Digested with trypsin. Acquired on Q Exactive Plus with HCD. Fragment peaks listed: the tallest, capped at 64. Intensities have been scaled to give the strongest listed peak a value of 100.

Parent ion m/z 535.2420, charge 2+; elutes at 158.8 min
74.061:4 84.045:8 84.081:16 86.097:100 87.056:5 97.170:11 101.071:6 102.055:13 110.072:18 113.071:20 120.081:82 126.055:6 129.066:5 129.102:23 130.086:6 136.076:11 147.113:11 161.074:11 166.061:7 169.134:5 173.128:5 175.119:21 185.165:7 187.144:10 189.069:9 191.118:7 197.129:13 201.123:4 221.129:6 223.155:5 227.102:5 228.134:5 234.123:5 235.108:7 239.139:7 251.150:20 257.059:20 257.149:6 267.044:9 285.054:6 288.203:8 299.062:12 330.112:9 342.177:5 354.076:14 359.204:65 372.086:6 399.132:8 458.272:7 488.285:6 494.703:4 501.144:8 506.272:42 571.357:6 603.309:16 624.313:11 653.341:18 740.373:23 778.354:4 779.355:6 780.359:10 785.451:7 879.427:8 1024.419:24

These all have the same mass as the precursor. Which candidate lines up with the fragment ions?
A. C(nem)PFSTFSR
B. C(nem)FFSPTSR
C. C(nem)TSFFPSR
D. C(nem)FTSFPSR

C - C(nem)TSFFPSR. Matched b and y ion counts: 1 for A, 1 for B, 6 for C and 3 for D.

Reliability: very strong, 99%
Assigned peaks:
y_1: 175.12
y_3: 359.20
y_4: 506.27
y_5: 653.34
y_6: 740.37
b_2: 330.11
y_3-NH3: 342.18
b_3-H2O: 399.13
Imm-T: 74.06
Imm-F: 120.08